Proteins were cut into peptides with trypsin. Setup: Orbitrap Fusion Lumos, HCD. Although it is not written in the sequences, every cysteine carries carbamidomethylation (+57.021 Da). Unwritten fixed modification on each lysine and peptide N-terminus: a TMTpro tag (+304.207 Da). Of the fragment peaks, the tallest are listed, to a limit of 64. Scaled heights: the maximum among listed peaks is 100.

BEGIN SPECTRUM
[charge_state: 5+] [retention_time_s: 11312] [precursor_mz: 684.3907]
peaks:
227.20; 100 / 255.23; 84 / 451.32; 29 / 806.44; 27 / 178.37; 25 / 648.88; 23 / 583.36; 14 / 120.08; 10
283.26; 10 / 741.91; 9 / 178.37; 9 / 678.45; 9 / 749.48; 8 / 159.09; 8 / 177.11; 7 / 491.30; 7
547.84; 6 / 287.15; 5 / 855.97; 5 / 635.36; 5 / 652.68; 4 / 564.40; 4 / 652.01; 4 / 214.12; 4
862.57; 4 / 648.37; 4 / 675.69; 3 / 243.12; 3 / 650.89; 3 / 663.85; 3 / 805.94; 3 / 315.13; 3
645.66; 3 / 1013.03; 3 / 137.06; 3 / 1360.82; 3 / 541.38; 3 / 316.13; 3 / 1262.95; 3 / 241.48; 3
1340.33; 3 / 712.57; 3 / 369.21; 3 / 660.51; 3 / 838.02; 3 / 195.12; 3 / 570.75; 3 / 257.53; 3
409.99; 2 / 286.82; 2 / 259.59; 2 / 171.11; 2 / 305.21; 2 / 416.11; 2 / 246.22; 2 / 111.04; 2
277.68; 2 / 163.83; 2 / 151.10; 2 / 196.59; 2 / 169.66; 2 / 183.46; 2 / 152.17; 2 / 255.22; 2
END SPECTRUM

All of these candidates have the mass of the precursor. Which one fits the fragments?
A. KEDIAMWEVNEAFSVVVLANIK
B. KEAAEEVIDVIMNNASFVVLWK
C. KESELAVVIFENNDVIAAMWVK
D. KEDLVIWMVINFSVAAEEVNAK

A: KEDIAMWEVNEAFSVVVLANIK. Matches (b and y ions) = 13 for A, 1 for B, 1 for C and 3 for D.

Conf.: 99%
What each peak is: {"y1": 451.32, "y2": 564.40, "y3": 678.45, "y4": 749.48, "y5": 862.57, "b3^2+": 491.30, "b4^2+": 547.84, "b5^2+": 583.36, "b6^2+": 648.88, "b7^2+": 741.91, "b8^2+": 806.44, "b9^2+": 855.97, "b12^2+": 1013.03, "int. NEA": 315.13, "imm. F": 120.08, "imm. W": 159.09, "whole tag": 305.21}